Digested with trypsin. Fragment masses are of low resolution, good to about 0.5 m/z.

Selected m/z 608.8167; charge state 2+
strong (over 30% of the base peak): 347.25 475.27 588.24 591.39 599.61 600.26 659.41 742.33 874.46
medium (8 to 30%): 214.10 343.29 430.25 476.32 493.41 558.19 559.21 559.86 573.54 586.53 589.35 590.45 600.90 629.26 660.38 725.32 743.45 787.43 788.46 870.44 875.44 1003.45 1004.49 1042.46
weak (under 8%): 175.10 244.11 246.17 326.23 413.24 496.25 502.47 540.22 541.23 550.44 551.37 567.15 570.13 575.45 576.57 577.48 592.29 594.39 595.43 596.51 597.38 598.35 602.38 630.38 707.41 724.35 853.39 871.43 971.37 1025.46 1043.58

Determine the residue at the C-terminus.
Arginine, R.

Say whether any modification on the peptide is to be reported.
No reportable modification.

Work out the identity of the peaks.
175.10: y1, 214.10: b2, 246.17: y2, 326.23: b3-NH3, 343.29: b3, 347.25: y3, 413.24: b4-NH3, 430.25: b4, 475.27: y4, 476.32: y4 isotope, 493.41: y9-H2O++, 540.22: b5-H2O, 558.19: b5, 588.24: y5, 589.35: y5 isotope, 599.61: parent-H2O++, 629.26: b6, 630.38: b6 isotope, 659.41: y6, 660.38: y6 isotope, 724.35: b7-H2O, 725.32: b7-NH3, 742.33: b7, 743.45: b7 isotope, 787.43: y7, 788.46: y7 isotope, 853.39: b8-NH3, 870.44: b8, 871.43: b8 isotope, 874.46: y8, 875.44: y8 isotope, 971.37: b9, 1003.45: y9, 1004.49: y9 isotope, 1025.46: b10-NH3, 1042.46: b10, 1043.58: b10 isotope

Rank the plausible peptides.
VNESQAIQTAR [very high]

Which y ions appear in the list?
y1, y2, y3, y4, y5, y6, y7, y8 and y9.

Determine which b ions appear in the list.
b2, b3, b4, b5, b6, b7, b8, b9 and b10.

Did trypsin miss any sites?
Count: 0.

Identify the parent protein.
UBC core domain-containing protein (A0A8W8LWR9), residues 131 to 141; it is shared, with other genes numbering 3.